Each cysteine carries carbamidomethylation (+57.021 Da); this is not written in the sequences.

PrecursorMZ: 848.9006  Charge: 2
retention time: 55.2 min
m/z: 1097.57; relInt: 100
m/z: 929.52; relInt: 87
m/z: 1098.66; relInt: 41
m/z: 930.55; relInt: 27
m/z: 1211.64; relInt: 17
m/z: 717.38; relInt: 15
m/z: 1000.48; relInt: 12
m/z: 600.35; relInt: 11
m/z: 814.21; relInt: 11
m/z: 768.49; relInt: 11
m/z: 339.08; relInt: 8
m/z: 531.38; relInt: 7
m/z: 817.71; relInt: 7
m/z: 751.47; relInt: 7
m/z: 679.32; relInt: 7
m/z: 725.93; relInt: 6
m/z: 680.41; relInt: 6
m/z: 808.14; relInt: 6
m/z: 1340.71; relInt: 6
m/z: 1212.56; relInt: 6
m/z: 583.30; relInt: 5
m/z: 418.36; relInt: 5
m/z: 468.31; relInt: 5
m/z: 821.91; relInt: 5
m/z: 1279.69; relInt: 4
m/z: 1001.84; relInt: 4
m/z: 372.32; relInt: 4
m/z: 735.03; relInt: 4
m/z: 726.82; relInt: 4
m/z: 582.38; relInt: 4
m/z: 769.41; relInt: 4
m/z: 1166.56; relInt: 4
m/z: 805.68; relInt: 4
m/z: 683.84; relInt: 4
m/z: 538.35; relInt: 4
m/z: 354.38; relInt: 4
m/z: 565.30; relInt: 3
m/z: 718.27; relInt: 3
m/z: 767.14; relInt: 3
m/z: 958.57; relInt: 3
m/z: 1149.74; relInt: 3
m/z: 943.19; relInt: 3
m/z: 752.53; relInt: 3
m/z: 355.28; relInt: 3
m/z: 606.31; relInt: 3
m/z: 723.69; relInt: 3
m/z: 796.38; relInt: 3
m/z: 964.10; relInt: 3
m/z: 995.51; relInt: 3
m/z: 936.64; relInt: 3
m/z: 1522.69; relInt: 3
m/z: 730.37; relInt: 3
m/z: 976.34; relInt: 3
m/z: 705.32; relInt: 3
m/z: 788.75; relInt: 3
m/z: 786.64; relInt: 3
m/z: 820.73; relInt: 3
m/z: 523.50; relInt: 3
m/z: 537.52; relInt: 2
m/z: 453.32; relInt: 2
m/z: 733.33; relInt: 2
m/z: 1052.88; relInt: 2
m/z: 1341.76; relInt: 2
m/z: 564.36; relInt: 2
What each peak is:
339.08 b3-H2O
418.36 y3
468.31 b4-H2O
531.38 y4
582.38 b5-H2O
583.30 b5-NH3
600.35 b5
679.32 b6-H2O
717.38 y5
718.27 y5 M+1
735.03 y12++
751.47 b7-NH3
752.53 b7-NH3 M+1
768.49 b7
769.41 b7 M+1
929.52 y7
930.55 y7 M+1
1000.48 y8
1097.57 y9
1098.66 y9 M+1
1166.56 b10
1211.64 y10
1212.56 y10 M+1
1279.69 b11
1340.71 y11
1341.76 y11 M+1
1522.69 b13
Matches:
  EVQENPAPDWLNER	secure, 99%
Molecular formula: C73H109N21O26
Precursor mass error: +0.8 ppm
Share of listed intensity explained: 75%
From protein: Dynein axonemal heavy chain 1 (DNAH1, A0A8V1A4F4)
Protein positions: 3514-3527
Protein's organism: Gallus gallus
Measured neutral mass: 1695.787 Da
Order not fixed by the main ion series: E1-V2, P8-D9, N12-E13

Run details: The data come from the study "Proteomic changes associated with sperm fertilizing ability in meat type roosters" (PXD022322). The material is from Gallus gallus. Digest: trypsin. Measured on LTQ Orbitrap Velos. MS2 resolution: low (0.5 m/z tolerance).